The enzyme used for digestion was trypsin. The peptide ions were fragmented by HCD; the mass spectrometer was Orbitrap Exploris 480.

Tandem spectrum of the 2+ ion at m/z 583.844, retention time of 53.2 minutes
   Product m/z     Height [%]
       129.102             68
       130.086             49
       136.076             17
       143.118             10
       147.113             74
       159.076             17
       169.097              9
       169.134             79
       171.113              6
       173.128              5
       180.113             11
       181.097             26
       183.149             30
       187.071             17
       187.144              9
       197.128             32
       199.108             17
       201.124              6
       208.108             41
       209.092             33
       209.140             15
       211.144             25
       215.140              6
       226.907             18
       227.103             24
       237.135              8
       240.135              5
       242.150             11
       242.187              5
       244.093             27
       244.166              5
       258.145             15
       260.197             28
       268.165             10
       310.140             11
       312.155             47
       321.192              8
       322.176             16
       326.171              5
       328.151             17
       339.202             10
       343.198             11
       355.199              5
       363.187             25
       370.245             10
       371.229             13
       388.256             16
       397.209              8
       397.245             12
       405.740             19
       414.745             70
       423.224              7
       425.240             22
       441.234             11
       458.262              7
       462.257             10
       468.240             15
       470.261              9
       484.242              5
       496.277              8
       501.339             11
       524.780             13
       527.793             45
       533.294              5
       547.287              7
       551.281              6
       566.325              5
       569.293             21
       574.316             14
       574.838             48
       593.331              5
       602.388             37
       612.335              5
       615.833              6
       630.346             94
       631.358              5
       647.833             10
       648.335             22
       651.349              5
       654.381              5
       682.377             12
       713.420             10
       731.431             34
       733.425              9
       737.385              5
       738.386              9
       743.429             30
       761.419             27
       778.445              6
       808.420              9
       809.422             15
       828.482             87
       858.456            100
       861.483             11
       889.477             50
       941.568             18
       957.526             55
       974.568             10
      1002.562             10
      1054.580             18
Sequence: QPLPETLQLK
Estimated confidence: very strong, 99%
Modified residues: none
Elemental formula: C53H91N13O16
Monoisotopic mass: 1165.6707 Da
Backbone bonds with an ion: 8 of 9
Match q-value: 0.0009
Stretches of unproven order: Q1-P2
Peaks accounted for: 828.482 is y_7 | 147.113 is y_1 | 414.745 is y_7^2 | 129.102 is y_1-H2O | 889.477 is b_8-H2O | 130.086 is y_1-NH3 | 574.838 is p-H2O^2 | 208.108 is b_2-H2O | 602.388 is y_5 | 731.431 is y_6 | 209.092 is b_2-NH3 | 260.197 is y_2 | 761.419 is b_7-H2O | 648.335 is b_6-H2O | 569.293 is int(PETLQ) | 405.740 is y_7-H2O^2 | 941.568 is y_8 | 328.151 is int(PET) | 322.176 is b_3-NH3 | 388.256 is y_3 | 371.229 is y_3-NH3 | 682.377 is int(PETLQL) | 441.234 is int(LPET) | 310.140 is int(PET-H2O) | 343.198 is int(TLQ) | 501.339 is y_4 | 339.202 is b_3 | 370.245 is y_3-H2O | 1002.562 is b_9-H2O | 713.420 is y_6-H2O | 321.192 is b_3-H2O | 547.287 is b_5-H2O | 242.187 is y_2-H2O